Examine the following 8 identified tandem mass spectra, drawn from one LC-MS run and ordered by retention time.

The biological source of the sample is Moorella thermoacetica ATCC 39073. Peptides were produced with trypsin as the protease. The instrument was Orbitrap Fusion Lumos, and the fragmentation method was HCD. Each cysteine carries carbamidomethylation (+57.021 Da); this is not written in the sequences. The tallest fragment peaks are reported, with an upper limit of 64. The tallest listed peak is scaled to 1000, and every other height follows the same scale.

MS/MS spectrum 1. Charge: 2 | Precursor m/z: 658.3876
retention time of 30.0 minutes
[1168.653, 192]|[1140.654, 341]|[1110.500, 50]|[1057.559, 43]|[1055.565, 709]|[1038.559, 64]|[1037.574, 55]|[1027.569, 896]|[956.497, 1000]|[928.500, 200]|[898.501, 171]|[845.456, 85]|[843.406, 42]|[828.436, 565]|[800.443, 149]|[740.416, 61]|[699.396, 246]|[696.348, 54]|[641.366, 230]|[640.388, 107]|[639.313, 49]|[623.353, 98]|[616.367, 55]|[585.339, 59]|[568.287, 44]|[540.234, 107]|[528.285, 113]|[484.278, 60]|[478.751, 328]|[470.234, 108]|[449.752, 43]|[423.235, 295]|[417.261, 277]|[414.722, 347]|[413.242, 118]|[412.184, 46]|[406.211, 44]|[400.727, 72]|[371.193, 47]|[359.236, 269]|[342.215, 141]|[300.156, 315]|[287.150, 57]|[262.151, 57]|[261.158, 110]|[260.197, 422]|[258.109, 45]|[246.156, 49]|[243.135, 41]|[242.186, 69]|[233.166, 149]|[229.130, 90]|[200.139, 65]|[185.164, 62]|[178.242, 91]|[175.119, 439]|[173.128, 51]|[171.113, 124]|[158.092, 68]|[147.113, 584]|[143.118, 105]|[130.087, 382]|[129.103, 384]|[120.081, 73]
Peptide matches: {"LFRPANEQVIK at M+1": "90%"}
Explained intensity: 69%
Interpreted peaks: 120.081 [Imm-F], 129.103 [y1-H2O], 130.087 [y1-NH3], 147.113 [y1], 233.166 [a2], 242.186 [y2-H2O], 258.109 [int(EQ)], 260.197 [y2], 261.158 [b2], 406.211 [b7-NH3²⁺], 412.184 [int(PANE)], 414.722 [b7²⁺], 417.261 [b3], 449.752 [y8²⁺], 470.234 [b8-NH3²⁺], 478.751 [b8²⁺], 528.285 [b9²⁺], 616.367 [y5], 639.313 [int(PANEQV)], 699.396 [b6], 800.443 [a7], 828.436 [b7], 898.501 [y8], 928.500 [a8], 956.497 [b8], 1027.569 [a9], 1037.574 [y9-NH3], 1055.565 [b9], 1140.654 [a10], 1168.653 [b10]

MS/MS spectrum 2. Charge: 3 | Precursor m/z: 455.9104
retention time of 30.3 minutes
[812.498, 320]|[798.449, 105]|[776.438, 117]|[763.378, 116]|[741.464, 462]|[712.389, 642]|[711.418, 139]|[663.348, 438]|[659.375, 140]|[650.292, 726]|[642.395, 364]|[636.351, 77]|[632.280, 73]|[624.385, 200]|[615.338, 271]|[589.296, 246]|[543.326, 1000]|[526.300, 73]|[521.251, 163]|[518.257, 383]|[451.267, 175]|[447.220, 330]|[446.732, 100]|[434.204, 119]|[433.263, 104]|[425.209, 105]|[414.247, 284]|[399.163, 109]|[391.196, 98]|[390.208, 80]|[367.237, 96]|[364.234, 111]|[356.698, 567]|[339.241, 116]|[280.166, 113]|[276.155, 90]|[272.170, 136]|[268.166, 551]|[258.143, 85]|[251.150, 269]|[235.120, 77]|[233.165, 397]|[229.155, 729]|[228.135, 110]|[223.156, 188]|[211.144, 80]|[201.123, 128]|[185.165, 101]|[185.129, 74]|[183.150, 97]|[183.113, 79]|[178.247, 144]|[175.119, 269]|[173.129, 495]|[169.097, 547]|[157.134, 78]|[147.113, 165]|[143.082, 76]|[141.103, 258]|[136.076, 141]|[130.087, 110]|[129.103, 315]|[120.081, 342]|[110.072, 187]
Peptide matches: {"HLISPDLAAGGGEK at M+1": "99%"}
Explained intensity: 22%
Interpreted peaks: 110.072 [Imm-H], 129.103 [y1-H2O], 130.087 [y1-NH3], 147.113 [y1], 223.156 [a2], 251.150 [b2], 258.143 [y2-H2O], 276.155 [y2], 364.234 [b3], 447.220 [y5], 451.267 [b4], 518.257 [y6], 589.296 [y7], 663.348 [b6], 776.438 [b7]

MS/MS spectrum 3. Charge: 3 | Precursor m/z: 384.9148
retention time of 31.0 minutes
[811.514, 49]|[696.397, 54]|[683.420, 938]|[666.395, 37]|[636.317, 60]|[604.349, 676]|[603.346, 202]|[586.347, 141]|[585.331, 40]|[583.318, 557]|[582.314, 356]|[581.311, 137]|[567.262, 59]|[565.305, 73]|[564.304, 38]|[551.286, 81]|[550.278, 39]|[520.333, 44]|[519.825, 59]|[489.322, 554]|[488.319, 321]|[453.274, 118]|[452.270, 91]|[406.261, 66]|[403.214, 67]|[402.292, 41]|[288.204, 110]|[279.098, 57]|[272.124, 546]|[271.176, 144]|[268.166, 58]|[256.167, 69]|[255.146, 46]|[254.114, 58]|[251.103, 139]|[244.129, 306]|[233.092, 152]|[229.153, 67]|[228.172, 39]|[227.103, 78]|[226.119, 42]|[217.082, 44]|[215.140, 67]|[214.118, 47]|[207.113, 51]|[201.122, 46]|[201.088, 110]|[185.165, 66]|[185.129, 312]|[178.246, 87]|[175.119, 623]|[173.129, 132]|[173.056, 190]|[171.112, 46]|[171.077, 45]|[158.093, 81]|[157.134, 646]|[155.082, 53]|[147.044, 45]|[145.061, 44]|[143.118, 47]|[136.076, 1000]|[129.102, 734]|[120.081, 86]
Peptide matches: {"IAGVKPGLLQR at M+1": "90%", "IAGVKPGLQLR at M+1": "5%"}
The order of two neighbouring residues is in doubt.
Explained intensity: 25%
Interpreted peaks (first sequence): 157.134 [a2], 158.093 [y1-NH3], 175.119 [y1], 185.129 [b2], 268.166 [int(PGL)], 406.261 [y7²⁺], 519.825 [y10²⁺], 666.395 [y6-NH3], 683.420 [y6], 811.514 [y7]

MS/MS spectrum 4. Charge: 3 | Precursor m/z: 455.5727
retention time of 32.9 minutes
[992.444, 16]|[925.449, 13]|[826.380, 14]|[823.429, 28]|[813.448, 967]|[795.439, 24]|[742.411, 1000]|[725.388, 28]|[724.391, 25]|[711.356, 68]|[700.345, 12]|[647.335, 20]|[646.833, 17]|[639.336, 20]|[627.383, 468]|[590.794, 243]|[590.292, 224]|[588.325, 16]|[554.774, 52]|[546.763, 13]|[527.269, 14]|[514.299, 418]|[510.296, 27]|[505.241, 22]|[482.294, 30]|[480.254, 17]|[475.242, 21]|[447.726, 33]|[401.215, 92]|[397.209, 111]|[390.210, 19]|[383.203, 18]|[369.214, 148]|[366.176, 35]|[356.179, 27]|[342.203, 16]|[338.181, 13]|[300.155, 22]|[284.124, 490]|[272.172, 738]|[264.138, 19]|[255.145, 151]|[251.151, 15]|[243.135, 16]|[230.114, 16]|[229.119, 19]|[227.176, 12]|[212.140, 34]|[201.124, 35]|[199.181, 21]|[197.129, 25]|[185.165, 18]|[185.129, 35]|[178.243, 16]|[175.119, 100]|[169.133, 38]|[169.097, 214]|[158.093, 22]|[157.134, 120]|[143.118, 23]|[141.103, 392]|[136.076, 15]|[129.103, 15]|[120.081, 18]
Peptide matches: {"ALAVDREEFASR at M+1": "90%"}
Explained intensity: 13%
Interpreted peaks: 120.081 [Imm-F], 157.134 [a2], 158.093 [y1-NH3], 175.119 [y1], 185.129 [b2], 447.726 [y7²⁺], 480.254 [y4], 505.241 [y8²⁺], 554.774 [y9²⁺], 590.292 [y10²⁺], 590.794 [y10²⁺ M+1], 646.833 [y11²⁺], 647.335 [y11²⁺ M+1], 992.444 [y8-NH3]

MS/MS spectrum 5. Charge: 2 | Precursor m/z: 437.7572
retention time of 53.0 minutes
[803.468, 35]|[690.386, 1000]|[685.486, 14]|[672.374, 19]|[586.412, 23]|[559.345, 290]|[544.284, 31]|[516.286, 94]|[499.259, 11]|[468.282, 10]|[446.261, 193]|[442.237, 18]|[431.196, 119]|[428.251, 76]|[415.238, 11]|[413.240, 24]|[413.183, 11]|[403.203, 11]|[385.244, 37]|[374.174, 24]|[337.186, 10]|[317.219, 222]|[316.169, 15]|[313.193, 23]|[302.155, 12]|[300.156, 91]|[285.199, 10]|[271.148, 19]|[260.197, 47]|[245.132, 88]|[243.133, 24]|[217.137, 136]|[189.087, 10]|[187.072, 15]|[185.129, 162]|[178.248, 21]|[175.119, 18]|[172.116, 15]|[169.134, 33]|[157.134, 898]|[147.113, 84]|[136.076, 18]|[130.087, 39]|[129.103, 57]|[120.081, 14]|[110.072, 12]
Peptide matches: {"AIMLEGLK": "99%"}
Explained intensity: 89%
Peptide ends: one end was not made by the enzyme
Interpreted peaks: 129.103 [y1-H2O], 130.087 [y1-NH3], 147.113 [y1], 157.134 [a2], 185.129 [b2], 187.072 [int(EG)], 217.137 [int(IM-CO)], 243.133 [int(LE)], 245.132 [int(IM)], 260.197 [y2], 300.156 [int(LEG)], 316.169 [b3], 317.219 [y3], 337.186 [y6-NH3²⁺], 374.174 [int(MLE)], 413.240 [int(LEGL)], 428.251 [y4-H2O], 431.196 [int(MLEG)], 446.261 [y4], 559.345 [y5], 672.374 [y6-H2O], 690.386 [y6], 803.468 [y7]

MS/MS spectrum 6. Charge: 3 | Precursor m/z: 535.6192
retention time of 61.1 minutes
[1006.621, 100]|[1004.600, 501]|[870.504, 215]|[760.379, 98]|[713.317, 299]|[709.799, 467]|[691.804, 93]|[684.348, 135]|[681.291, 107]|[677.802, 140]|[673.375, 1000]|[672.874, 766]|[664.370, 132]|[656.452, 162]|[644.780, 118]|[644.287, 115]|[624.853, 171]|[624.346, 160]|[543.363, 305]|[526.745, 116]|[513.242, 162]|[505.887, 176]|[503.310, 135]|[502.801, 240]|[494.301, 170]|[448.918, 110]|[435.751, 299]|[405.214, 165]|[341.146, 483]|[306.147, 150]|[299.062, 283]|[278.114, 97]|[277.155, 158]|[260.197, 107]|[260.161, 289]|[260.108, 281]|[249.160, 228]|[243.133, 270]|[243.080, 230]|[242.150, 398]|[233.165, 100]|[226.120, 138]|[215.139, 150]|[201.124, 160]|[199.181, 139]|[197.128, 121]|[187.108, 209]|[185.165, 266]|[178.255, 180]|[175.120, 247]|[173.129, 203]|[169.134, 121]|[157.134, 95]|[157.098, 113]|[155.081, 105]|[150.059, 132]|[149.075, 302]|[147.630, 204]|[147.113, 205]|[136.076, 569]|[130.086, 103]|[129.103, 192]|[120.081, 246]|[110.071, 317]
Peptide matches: {"MQPGADPNHLLALAR at M+1": "90%"}
Explained intensity: 37%
Interpreted peaks: 110.071 [Imm-H], 175.120 [y1], 226.120 [int(PGA)], 243.080 [b2-NH3], 260.108 [b2], 341.146 [int(PGAD)], 448.918 [y13³⁺], 502.801 [y9²⁺], 543.363 [y5], 624.346 [y12²⁺], 624.853 [y12²⁺ M+1], 656.452 [y6], 664.370 [y13-NH3²⁺], 672.874 [y13²⁺], 673.375 [y13²⁺ M+1], 1004.600 [y9]

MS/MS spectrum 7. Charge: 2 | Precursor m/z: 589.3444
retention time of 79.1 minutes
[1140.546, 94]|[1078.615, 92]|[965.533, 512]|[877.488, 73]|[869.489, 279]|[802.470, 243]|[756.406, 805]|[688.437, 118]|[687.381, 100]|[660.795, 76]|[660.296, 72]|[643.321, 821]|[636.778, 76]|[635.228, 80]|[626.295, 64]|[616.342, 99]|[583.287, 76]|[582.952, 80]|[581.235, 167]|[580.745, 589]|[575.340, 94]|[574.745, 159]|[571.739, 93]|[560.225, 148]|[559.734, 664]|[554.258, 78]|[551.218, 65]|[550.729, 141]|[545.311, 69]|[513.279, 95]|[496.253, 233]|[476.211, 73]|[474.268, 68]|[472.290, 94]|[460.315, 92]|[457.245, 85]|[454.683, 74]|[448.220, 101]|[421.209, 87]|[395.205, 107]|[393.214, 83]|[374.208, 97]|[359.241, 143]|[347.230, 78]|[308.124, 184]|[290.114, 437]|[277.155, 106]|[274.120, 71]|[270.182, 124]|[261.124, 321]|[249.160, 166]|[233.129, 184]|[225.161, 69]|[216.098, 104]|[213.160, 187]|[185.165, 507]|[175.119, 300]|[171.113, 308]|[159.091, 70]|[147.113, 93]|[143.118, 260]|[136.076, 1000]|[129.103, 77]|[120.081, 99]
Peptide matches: {"VLYNLDLSIK": "98%"}
Explained intensity: 25%
Peptide ends: one end was not made by the enzyme
Interpreted peaks: 129.103 [y1-H2O], 136.076 [Imm-Y], 147.113 [y1], 185.165 [a2], 213.160 [b2], 347.230 [y3], 460.315 [y4], 474.268 [y8-H2O²⁺], 575.340 [y5], 802.470 [y7], 965.533 [y8], 1078.615 [y9]

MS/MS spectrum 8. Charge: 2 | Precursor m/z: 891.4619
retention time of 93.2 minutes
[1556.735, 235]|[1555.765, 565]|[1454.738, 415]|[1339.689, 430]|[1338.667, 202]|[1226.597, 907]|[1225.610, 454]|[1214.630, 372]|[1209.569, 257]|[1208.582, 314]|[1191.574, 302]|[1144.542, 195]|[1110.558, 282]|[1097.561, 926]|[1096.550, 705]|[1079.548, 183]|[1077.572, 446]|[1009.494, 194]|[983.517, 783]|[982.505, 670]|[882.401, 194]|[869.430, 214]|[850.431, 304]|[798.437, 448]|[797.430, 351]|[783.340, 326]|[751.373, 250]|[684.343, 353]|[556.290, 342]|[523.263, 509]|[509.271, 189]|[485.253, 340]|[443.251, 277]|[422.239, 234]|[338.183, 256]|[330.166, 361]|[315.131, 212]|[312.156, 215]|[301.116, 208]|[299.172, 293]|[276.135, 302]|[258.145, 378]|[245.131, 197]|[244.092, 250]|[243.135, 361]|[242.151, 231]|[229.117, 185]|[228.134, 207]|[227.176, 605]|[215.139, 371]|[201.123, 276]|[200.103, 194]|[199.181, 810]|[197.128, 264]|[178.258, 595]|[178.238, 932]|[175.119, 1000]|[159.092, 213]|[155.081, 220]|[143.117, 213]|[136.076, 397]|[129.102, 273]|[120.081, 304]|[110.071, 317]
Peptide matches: {"LLTDLENGQLQAFYR at M+1": "85%"}
Explained intensity: 45%
Interpreted peaks: 120.081 [Imm-F], 136.076 [Imm-Y], 175.119 [y1], 199.181 [a2], 227.176 [b2], 299.172 [int(GQL)], 301.116 [int(ENG)], 312.156 [int(LTD-H2O)], 330.166 [int(LTD)], 338.183 [y2], 443.251 [b4], 485.253 [y3], 556.290 [y4], 684.343 [y5], 797.430 [y6], 798.437 [y6 M+1], 982.505 [y8], 983.517 [y8 M+1], 1079.548 [y9-NH3], 1096.550 [y9], 1097.561 [y9 M+1], 1208.582 [y10-NH3], 1225.610 [y10], 1338.667 [y11]